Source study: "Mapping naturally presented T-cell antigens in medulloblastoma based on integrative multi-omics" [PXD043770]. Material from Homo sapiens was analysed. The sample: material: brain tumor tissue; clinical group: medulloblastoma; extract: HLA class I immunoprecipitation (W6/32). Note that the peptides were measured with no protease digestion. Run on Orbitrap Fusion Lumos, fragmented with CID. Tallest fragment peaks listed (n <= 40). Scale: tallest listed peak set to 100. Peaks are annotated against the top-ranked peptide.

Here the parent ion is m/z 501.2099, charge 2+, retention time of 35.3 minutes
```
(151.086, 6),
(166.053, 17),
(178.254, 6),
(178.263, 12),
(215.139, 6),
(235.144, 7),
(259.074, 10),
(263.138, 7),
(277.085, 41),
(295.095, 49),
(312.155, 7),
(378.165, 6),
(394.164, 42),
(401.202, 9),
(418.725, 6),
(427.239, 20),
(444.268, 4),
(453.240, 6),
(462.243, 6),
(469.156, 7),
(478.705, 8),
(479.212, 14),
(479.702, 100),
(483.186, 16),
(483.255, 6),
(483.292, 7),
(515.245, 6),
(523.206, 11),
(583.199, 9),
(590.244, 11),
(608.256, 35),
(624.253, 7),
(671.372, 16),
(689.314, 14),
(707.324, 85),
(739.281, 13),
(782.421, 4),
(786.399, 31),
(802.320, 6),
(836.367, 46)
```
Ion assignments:
  166.053 y1
  235.144 a2
  263.138 b2
  277.085 y2-18
  295.095 y2
  378.165 b3
  394.164 y3
  479.212 b4
  523.206 y4
  590.244 b5-18
  608.256 b5
  624.253 y5
  689.314 b6-18
  707.324 b6
  739.281 y6
  836.367 b7
Hits:
1) YVDTEVEM[Oxidation] | high
Modified residues: oxidation on M8
Monoisotopic mass: 1000.4059 Da
Precursor error: -0.7 ppm
Share of listed intensity explained: 56%
Bonds covered: 6 of 7
Neutral mass: 1000.405 Da
Order not fixed by the main ion series: Y1-V2